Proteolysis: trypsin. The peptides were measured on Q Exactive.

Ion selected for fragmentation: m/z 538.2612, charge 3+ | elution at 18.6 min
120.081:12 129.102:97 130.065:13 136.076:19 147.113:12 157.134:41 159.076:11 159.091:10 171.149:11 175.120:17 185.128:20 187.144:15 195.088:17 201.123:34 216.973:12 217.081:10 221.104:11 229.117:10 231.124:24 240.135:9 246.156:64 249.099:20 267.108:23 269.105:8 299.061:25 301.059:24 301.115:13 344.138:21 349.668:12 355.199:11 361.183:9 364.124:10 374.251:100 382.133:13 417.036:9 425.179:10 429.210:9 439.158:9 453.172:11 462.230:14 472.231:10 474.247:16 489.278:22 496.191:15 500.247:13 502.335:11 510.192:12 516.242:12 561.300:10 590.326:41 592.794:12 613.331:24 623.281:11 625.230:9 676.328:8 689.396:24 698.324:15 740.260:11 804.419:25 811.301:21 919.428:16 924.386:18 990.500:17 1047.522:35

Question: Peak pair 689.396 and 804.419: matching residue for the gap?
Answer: The step is 115.023; aspartate (D) has residue mass 115.027 and matches it.

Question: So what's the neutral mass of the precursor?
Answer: The neutral mass is 1611.762 Da, from (m/z − 1.00728) × 3.

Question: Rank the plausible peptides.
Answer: LADEHGWDVTDARK - 0.99

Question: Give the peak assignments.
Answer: y1+ 147.113; y3+ 374.251; y4+ 489.278; y5+ 590.326; y6+ 689.396; y7+ 804.419; y8+ 990.500; y9+ 1047.522; y10++ 592.794; b2+ 185.128; b6+ 623.281; b8+ 924.386; y1-H2O+ 129.102; a2+ 157.134; int(DEH-H2O) 364.124; int(DEH) 382.133; int(DEHG) 439.158; int(ADEH) 453.172; int(HGWD) 496.191; immonium W 159.091

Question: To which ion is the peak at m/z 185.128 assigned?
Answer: m/z 185.128 corresponds to b2+, i.e. the first 2 residues (LA), charge 1+.